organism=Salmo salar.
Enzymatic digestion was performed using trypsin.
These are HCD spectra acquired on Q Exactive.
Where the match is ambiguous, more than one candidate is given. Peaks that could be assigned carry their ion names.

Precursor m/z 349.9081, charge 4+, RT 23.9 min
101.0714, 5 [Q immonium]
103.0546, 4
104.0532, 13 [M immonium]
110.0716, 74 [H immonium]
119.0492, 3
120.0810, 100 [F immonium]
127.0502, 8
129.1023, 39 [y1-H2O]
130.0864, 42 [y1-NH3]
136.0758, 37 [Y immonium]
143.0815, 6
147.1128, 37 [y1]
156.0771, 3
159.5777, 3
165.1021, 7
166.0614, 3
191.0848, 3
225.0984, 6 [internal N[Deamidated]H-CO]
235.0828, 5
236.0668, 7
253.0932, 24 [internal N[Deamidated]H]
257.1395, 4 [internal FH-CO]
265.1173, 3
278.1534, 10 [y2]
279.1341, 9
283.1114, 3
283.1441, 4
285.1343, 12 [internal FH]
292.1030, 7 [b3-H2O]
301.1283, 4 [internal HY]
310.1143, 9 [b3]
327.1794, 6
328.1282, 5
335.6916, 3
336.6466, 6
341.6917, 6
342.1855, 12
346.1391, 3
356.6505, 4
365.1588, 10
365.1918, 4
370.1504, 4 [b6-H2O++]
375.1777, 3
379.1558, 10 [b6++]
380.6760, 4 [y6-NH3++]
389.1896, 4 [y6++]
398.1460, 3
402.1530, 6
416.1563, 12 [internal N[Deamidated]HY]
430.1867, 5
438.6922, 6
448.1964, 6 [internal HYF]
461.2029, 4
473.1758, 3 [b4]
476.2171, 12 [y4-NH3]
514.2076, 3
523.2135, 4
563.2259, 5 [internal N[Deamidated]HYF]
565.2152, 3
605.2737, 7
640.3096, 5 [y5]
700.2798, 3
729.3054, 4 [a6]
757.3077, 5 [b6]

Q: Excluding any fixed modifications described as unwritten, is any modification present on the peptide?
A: Affirmative: deamidation on N2.

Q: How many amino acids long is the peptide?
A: Peptide length = 11 residues.

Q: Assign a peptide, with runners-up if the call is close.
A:
* GN[Deamidated]HYFHFQSMK (prob. 95%)